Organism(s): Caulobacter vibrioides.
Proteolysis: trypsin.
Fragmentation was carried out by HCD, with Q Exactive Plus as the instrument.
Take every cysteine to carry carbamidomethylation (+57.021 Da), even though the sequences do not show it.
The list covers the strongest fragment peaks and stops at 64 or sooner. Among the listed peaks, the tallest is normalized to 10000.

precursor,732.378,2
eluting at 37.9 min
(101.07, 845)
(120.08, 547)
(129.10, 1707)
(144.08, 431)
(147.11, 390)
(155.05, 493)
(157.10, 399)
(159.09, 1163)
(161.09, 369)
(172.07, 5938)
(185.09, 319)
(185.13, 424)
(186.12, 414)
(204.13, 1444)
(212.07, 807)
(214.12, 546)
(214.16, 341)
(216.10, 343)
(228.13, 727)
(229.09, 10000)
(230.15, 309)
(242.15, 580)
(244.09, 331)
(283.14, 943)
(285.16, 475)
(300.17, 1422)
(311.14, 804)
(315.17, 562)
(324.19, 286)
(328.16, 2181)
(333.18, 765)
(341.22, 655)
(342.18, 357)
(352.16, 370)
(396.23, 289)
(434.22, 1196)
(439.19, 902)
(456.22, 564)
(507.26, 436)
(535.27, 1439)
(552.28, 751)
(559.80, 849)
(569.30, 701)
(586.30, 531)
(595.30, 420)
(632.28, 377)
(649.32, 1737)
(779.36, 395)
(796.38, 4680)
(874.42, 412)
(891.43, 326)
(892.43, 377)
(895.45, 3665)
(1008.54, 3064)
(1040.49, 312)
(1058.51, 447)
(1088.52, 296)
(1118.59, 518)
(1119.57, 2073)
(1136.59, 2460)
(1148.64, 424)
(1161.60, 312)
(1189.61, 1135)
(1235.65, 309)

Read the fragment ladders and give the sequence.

The precursor ion at m/z 732.378 carries charge 2+, so its neutral mass is 1462.741 Da.

The y series goes from the C-terminus, and its starting value is water plus a proton (19.018):
y1 147.11: +128.09 = K
y2 204.13: +57.02 = G
y3 333.18: +129.05 = E
y4 434.22: +101.04 = T
y5 535.27: +101.05 = T
y6 649.32: +114.05 = N
y7 796.38: +147.06 = F
y8 895.45: +99.07 = V
y9 1008.54: +113.09 = L/I
y10 1136.59: +128.05 = Q
How far from the last y ion to MH+? 327.16 = residues left unassigned

b series (read from the N-terminus; start 1.007, a proton):
b2 172.07: +171.06 = a gap consistent with G + N
b3 229.09: +57.02 = G
b4 328.16: +99.07 = V
b5 456.22: +128.06 = Q
b6 569.30: +113.08 = L/I

Together the steps give [171.06]GVQLVFNTTEGK, with each open stretch written as its mass. Any L could be I.

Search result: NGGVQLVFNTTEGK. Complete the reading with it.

NG accounts for the 171.06 gap (calc. 171.064).
Total: 1462.742 Da calculated, 1462.741 Da from the precursor.

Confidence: 99%
Peak assignments: 101.07 = imm(Q); 120.08 = imm(F); 129.10 = y1-H2O; 144.08 = a2; 147.11 = y1; 155.05 = b2-NH3; 157.10 = internal-GV; 172.07 = b2; 186.12 = y2-H2O; 204.13 = y2; 212.07 = b3-NH3; 214.12 = internal-GGV; 214.16 = internal-QL-CO; 216.10 = internal-NT; 228.13 = internal-VQ; 229.09 = b3; 242.15 = internal-QL; 285.16 = internal-GVQ; 300.17 = a4; 311.14 = b4-NH3; 315.17 = y3-H2O; 328.16 = b4; 333.18 = y3; 341.22 = internal-VQL; 342.18 = internal-GGVQ; 434.22 = y4; 439.19 = b5-NH3; 456.22 = b5; 535.27 = y5; 552.28 = b6-NH3; 559.80 = y10-H2O 2+; 569.30 = b6; 632.28 = y6-NH3; 649.32 = y6; 779.36 = y7-NH3; 796.38 = y7; 895.45 = y8; 1008.54 = y9; 1119.57 = y10-NH3; 1136.59 = y10